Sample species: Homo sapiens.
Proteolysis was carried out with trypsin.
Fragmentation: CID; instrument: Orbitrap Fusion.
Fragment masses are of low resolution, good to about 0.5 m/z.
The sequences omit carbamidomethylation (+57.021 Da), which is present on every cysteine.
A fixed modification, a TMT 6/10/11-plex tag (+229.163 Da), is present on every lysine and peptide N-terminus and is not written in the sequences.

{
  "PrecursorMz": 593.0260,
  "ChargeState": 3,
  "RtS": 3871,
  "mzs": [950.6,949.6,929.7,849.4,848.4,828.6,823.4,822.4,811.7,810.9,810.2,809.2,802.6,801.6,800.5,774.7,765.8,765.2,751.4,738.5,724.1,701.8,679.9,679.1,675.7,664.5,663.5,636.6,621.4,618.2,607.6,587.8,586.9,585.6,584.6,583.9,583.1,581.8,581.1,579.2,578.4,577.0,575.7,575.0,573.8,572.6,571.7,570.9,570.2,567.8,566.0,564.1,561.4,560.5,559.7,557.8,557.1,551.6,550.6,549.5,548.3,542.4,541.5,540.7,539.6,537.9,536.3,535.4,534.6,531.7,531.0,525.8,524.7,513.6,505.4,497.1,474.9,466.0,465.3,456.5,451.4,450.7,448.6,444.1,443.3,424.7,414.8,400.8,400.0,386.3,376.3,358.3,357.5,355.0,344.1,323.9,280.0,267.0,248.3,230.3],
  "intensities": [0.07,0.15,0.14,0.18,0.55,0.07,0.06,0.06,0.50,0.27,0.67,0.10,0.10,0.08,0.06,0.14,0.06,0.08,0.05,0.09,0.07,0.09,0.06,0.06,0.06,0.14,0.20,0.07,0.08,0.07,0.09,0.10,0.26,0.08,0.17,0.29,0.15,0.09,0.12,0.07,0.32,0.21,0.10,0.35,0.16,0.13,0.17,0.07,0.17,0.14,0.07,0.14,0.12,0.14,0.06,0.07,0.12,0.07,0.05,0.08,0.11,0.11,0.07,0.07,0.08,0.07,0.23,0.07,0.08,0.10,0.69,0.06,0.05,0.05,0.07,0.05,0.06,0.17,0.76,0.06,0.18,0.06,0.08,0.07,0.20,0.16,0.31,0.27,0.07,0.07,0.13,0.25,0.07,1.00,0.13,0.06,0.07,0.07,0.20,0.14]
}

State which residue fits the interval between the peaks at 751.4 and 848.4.
The match is proline (P): gap 97.0, residue mass 97.1.

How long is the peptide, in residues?
9 residues long.

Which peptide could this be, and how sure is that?
KQITPSQCK
P(correct): 99%
Alternatives: n/a

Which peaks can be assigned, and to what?
| m/z | ion |
|---|---|
| 358.3 | b2++ or y1-H2O |
| 376.3 | y1 or y4++ |
| 414.8 | b3++ |
| 424.7 | y5++ |
| 465.3 | b4++ |
| 536.3 | y2 |
| 621.4 | b7++ |
| 751.4 | y4 |
| 800.5 | a3 |
| 828.6 | b3 |
| 848.4 | y5 |
| 849.4 | y5 isotope |
| 929.7 | b4 |
| 949.6 | y6 |
| 950.6 | y6 isotope |